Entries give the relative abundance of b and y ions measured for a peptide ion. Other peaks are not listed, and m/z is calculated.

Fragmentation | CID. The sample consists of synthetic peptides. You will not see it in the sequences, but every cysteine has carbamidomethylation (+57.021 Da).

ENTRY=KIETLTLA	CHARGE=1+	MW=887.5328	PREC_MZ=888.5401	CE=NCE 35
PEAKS
304.1867 ... 1 [y3]
371.2289 ... 2 [b3]
417.2708 ... 1 [y4]
472.2766 ... 2 [b4]
518.3184 ... 1 [y5]
585.3607 ... 21 [b5]
647.3610 ... 1 [y6]
686.4083 ... 21 [b6]
760.4451 ... 1 [y7]
799.4924 ... 100 [b7]
//

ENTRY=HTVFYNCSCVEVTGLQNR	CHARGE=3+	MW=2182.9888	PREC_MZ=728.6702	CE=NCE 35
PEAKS
209.1139 ... 1 [y3^2+]
239.1139 ... 1 [b2]
243.1290 ... 1 [b4^2+]
289.1619 ... 13 [y2]
294.1666 ... 1 [y5^2+]
324.6606 ... 1 [b5^2+]
338.1823 ... 3 [b3]
344.6905 ... 5 [y6^2+]
381.6821 ... 1 [b6^2+]
394.2247 ... 3 [y7^2+]
417.2205 ... 28 [y3]
458.7460 ... 1 [y8^2+]
461.6974 ... 4 [b7^2+]
485.2507 ... 5 [b4]
505.2134 ... 3 [b8^2+]
508.2802 ... 4 [y9^2+]
530.3045 ... 26 [y4]
585.2288 ... 9 [b9^2+]
587.3260 ... 100 [y5]
588.2955 ... 37 [y10^2+]
634.7630 ... 32 [b10^2+]
648.3140 ... 12 [b5]
688.3737 ... 83 [y6]
699.2843 ... 61 [b11^2+]
711.8268 ... 34 [y12^2+]
762.3569 ... 5 [b6]
768.8483 ... 4 [y13^2+]
787.4421 ... 23 [y7]
827.8531 ... 13 [b14^2+]
850.3799 ... 5 [y14^2+]
916.4847 ... 27 [y8]
922.3876 ... 6 [b7]
923.9142 ... 4 [y15^2+]
973.4484 ... 1 [y16^2+]
1009.4196 ... 8 [b8]
1015.5531 ... 9 [y9]
1023.9722 ... 2 [y17^2+]
1169.4503 ... 4 [b9]
1175.5837 ... 2 [y10]
1262.6157 ... 1 [y11]
1268.5187 ... 8 [b10]
1397.5613 ... 5 [b11]
1496.6296 ... 2 [b12]
1536.6893 ... 1 [y13]
//

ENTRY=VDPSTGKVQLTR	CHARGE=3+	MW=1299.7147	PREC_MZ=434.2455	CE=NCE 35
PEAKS
175.1190 ... 1 [y1]
195.1290 ... 1 [y3^2+]
215.1026 ... 11 [b2]
259.1583 ... 1 [y4^2+]
276.1666 ... 1 [y2]
308.6925 ... 1 [y5^2+]
312.1554 ... 1 [b3]
343.1794 ... 1 [b7^2+]
372.7400 ... 1 [y6^2+]
389.2507 ... 1 [y3]
392.7136 ... 1 [b8^2+]
399.1874 ... 1 [b4]
401.2507 ... 7 [y7^2+]
451.7745 ... 3 [y8^2+]
456.7429 ... 1 [b9^2+]
495.2906 ... 4 [y9^2+]
500.2351 ... 4 [b5]
513.2849 ... 1 [b10^2+]
517.3093 ... 1 [y4]
543.8170 ... 100 [y10^2+]
563.8088 ... 1 [b11^2+]
601.3304 ... 5 [y11^2+]
616.3777 ... 1 [y5]
685.3515 ... 1 [b7]
744.4727 ... 1 [y6]
784.4199 ... 1 [b8]
801.4941 ... 1 [y7]
912.4785 ... 1 [b9]
1025.5626 ... 1 [b10]
//

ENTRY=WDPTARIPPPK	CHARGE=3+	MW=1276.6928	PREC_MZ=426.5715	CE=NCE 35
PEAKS
147.1128 ... 1 [y1]
171.1128 ... 1 [y3^2+]
219.6392 ... 1 [y4^2+]
244.1656 ... 2 [y2]
276.1812 ... 1 [y5^2+]
302.1135 ... 18 [b2]
341.2183 ... 4 [y3]
354.2318 ... 1 [y6^2+]
364.1797 ... 1 [b6^2+]
389.7503 ... 1 [y7^2+]
399.1663 ... 1 [b3]
438.2711 ... 4 [y4]
440.2742 ... 4 [y8^2+]
469.2481 ... 1 [b8^2+]
488.8005 ... 100 [y9^2+]
546.3140 ... 31 [y10^2+]
551.3552 ... 2 [y5]
566.3009 ... 3 [b10^2+]
571.2511 ... 1 [b5]
707.4563 ... 1 [y6]
727.3522 ... 1 [b6]
778.4934 ... 1 [y7]
840.4363 ... 1 [b7]
879.5411 ... 1 [y8]
//

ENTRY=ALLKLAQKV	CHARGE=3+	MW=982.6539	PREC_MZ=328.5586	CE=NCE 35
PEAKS
118.0863 ... 1 [y1]
123.5942 ... 1 [y2^2+]
185.1284 ... 11 [b2]
213.6574 ... 1 [b4^2+]
223.1421 ... 1 [y4^2+]
246.1812 ... 1 [y2]
270.1994 ... 1 [b5^2+]
279.6841 ... 1 [y5^2+]
298.2125 ... 2 [b3]
305.7180 ... 1 [b6^2+]
343.7316 ... 2 [y6^2+]
369.7473 ... 1 [b7^2+]
374.2398 ... 1 [y3]
400.2737 ... 100 [y7^2+]
426.3075 ... 1 [b4]
445.2769 ... 1 [y4]
456.8157 ... 6 [y8^2+]
539.3915 ... 1 [b5]
558.3610 ... 1 [y5]
610.4286 ... 1 [b6]
686.4559 ... 1 [y6]
738.4872 ... 1 [b7]
//

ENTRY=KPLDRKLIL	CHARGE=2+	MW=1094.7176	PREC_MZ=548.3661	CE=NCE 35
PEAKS
226.1550 ... 2 [b2]
245.1860 ... 7 [y2]
305.6872 ... 1 [b5^2+]
339.2391 ... 1 [b3]
358.2700 ... 1 [y3]
369.7347 ... 3 [b6^2+]
379.2502 ... 2 [y6^2+]
426.2767 ... 15 [b7^2+]
435.7922 ... 1 [y7^2+]
454.2660 ... 4 [b4]
482.8188 ... 100 [b8^2+]
484.3186 ... 33 [y8^2+]
486.3650 ... 1 [y4]
610.3671 ... 2 [b5]
642.4661 ... 7 [y5]
738.4621 ... 3 [b6]
757.4930 ... 4 [y6]
851.5461 ... 10 [b7]
870.5771 ... 5 [y7]
964.6302 ... 3 [b8]
967.6299 ... 15 [y8]
//

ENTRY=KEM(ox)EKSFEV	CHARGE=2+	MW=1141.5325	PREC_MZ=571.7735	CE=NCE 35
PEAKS
247.1288 ... 6 [y2]
258.1448 ... 5 [b2]
305.1658 ... 1 [y5^2+]
331.6625 ... 1 [b5^2+]
375.1786 ... 1 [b6^2+]
394.1973 ... 4 [y3]
405.1802 ... 10 [b3]
443.2048 ... 1 [y7^2+]
448.7128 ... 11 [b7^2+]
481.2293 ... 36 [y4]
507.7260 ... 3 [y8^2+]
513.2341 ... 100 [b8^2+]
534.2228 ... 15 [b4]
609.3243 ... 9 [y5]
662.3178 ... 25 [b5]
738.3668 ... 6 [y6]
749.3498 ... 8 [b6]
885.4022 ... 16 [y7]
896.4182 ... 21 [b7]
1014.4448 ... 29 [y8]
1025.4608 ... 3 [b8]
//

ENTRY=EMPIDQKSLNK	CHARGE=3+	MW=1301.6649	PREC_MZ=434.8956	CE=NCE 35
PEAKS
131.0815 ... 1 [y2^2+]
147.1128 ... 1 [y1]
187.6235 ... 1 [y3^2+]
231.1396 ... 1 [y4^2+]
261.0904 ... 2 [b2]
261.1557 ... 2 [y2]
295.1870 ... 1 [y5^2+]
358.1431 ... 1 [b3]
359.2163 ... 12 [y6^2+]
374.2398 ... 1 [y3]
416.7298 ... 41 [y7^2+]
421.7075 ... 1 [b7^2+]
461.2718 ... 1 [y4]
465.2235 ... 1 [b8^2+]
471.2272 ... 1 [b4]
473.2718 ... 10 [y8^2+]
521.7655 ... 100 [b9^2+]
521.7982 ... 100 [y9^2+]
586.2542 ... 1 [b5]
587.3184 ... 1 [y10^2+]
714.3127 ... 1 [b6]
717.4254 ... 1 [y6]
832.4523 ... 1 [y7]
//

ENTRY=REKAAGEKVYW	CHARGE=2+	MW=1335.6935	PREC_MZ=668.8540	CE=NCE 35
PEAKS
205.0972 ... 3 [y1]
286.1510 ... 2 [b2]
307.1745 ... 1 [b6^2+]
368.1605 ... 16 [y2]
391.1976 ... 1 [y6^2+]
414.2459 ... 2 [b3]
426.7162 ... 2 [y7^2+]
435.7432 ... 10 [b8^2+]
462.2347 ... 1 [y8^2+]
467.2289 ... 4 [y3]
485.2774 ... 28 [b9^2+]
485.2831 ... 28 [b4]
526.2822 ... 1 [y9^2+]
556.3202 ... 5 [b5]
566.8091 ... 100 [b10^2+]
590.8035 ... 1 [y10^2+]
595.3239 ... 4 [y4]
613.3416 ... 2 [b6]
724.3665 ... 1 [y5]
742.3842 ... 7 [b7]
781.3879 ... 1 [y6]
852.4250 ... 2 [y7]
870.4792 ... 13 [b8]
923.4622 ... 1 [y8]
969.5476 ... 25 [b9]
1051.5571 ... 1 [y9]
1132.6110 ... 2 [b10]
1180.5997 ... 1 [y10]
//

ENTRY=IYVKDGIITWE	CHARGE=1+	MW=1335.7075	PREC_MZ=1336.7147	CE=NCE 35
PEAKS
376.2231 ... 1 [b3]
435.1874 ... 1 [y3]
504.3181 ... 2 [b4]
548.2715 ... 1 [y4]
619.3450 ... 15 [b5]
661.3555 ... 2 [y5]
676.3665 ... 6 [b6]
718.3770 ... 2 [y6]
789.4505 ... 40 [b7]
833.4039 ... 2 [y7]
902.5346 ... 58 [b8]
961.4989 ... 19 [y8]
1003.5823 ... 44 [b9]
1060.5674 ... 13 [y9]
1189.6616 ... 100 [b10]
1223.6306 ... 2 [y10]
//

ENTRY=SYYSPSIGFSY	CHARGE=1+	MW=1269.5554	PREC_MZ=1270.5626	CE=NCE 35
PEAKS
414.1660 ... 1 [b3]
416.1816 ... 1 [y3]
473.2031 ... 1 [y4]
501.1980 ... 2 [b4]
586.2871 ... 7 [y5]
598.2507 ... 2 [b5]
673.3192 ... 1 [y6]
685.2828 ... 3 [b6]
770.3719 ... 100 [y7]
798.3668 ... 19 [b7]
855.3883 ... 7 [b8]
857.4039 ... 39 [y8]
1002.4567 ... 35 [b9]
1020.4673 ... 15 [y9]
1089.4888 ... 24 [b10]
1183.5306 ... 1 [y10]
//

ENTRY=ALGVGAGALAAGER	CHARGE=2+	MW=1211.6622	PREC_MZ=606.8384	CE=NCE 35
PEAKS
175.1190 ... 1 [y1]
185.1284 ... 3 [b2]
242.1499 ... 10 [b3]
304.1616 ... 3 [y2]
341.2183 ... 14 [b4]
344.1928 ... 1 [y7^2+]
361.1830 ... 21 [y3]
372.7036 ... 1 [y8^2+]
398.2398 ... 5 [b5]
408.2221 ... 1 [y9^2+]
432.2201 ... 31 [y4]
436.7329 ... 3 [y10^2+]
469.2769 ... 18 [b6]
486.2671 ... 10 [y11^2+]
503.2572 ... 40 [y5]
514.7778 ... 26 [y12^2+]
526.2984 ... 6 [b7]
571.3198 ... 3 [y13^2+]
616.3413 ... 27 [y6]
687.3784 ... 14 [y7]
710.4196 ... 19 [b9]
744.3999 ... 60 [y8]
781.4567 ... 20 [b10]
815.4370 ... 21 [y9]
852.4938 ... 16 [b11]
872.4584 ... 100 [y10]
909.5153 ... 3 [b12]
971.5269 ... 3 [y11]
1028.5483 ... 10 [y12]
1038.5579 ... 3 [b13]
1141.6324 ... 1 [y13]
//

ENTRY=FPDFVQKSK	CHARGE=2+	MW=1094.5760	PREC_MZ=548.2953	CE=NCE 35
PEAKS
234.1448 ... 5 [y2]
245.1284 ... 7 [b2]
295.1870 ... 1 [y5^2+]
360.1554 ... 16 [b3]
362.2398 ... 5 [y3]
368.7213 ... 2 [y6^2+]
426.2347 ... 21 [y7^2+]
431.7265 ... 1 [b7^2+]
474.7611 ... 100 [y8^2+]
475.2425 ... 100 [b8^2+]
490.2984 ... 9 [y4]
507.2238 ... 5 [b4]
589.3668 ... 15 [y5]
606.2922 ... 6 [b5]
734.3508 ... 5 [b6]
736.4352 ... 23 [y6]
851.4622 ... 34 [y7]
862.4457 ... 11 [b7]
948.5149 ... 8 [y8]
949.4778 ... 7 [b8]
//

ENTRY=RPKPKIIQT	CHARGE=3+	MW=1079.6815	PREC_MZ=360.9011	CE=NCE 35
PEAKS
120.0655 ... 9 [y1]
191.6317 ... 1 [b3^2+]
240.1581 ... 1 [b4^2+]
248.1241 ... 1 [y2]
254.1611 ... 7 [b2]
301.6972 ... 1 [y5^2+]
304.2056 ... 2 [b5^2+]
360.7476 ... 1 [b6^2+]
361.2082 ... 1 [y3]
382.2561 ... 3 [b3]
414.2711 ... 1 [y7^2+]
417.2896 ... 16 [b7^2+]
462.7975 ... 1 [y8^2+]
479.3089 ... 1 [b4]
481.3189 ... 100 [b8^2+]
602.3872 ... 1 [y5]
607.4039 ... 1 [b5]
699.4399 ... 1 [y6]
720.4879 ... 1 [b6]
//